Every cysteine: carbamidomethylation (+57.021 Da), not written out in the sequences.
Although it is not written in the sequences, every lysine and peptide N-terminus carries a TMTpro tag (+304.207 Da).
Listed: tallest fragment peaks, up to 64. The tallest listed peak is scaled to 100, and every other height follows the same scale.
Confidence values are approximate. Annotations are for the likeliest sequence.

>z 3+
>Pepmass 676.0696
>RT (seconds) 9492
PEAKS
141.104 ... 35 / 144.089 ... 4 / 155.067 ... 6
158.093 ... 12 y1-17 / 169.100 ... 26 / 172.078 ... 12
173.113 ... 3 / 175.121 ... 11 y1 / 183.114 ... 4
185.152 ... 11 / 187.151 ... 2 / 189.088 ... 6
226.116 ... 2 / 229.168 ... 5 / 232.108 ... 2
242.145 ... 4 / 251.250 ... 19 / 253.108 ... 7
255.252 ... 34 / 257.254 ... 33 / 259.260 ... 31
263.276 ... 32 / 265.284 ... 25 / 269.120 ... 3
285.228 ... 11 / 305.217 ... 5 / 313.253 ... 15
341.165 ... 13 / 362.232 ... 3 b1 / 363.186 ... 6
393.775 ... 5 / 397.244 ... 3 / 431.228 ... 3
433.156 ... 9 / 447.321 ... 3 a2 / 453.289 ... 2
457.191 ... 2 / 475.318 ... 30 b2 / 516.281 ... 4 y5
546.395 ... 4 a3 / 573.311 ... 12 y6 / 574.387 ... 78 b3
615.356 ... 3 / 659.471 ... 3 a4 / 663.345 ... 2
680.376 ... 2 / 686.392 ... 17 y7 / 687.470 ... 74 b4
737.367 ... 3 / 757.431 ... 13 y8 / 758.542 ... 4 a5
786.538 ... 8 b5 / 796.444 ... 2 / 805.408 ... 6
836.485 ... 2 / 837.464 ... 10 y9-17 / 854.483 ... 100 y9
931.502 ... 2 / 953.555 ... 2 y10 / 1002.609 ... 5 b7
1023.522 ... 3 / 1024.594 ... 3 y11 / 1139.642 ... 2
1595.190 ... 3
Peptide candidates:
- GLVLVTDAVPALGLGNGR, confident
PTMs: only the fixed ones
Monoisotopic mass: 2025.1907 Da
Precursor error: -1.8 ppm
Intensity explained: 49%
Bonds covered: 13 of 17
Measured neutral mass: 2025.187 Da

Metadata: The sample originates from Cricetulus griseus. The sample: run type: fraction series; strain: CHO-K1 GS; material: cells; extract: tryptic peptides, high pH reversed-phase fraction; fraction: fraction 4. Peptides were generated by digestion with trypsin. The instrument in this experiment was timsTOF Pro.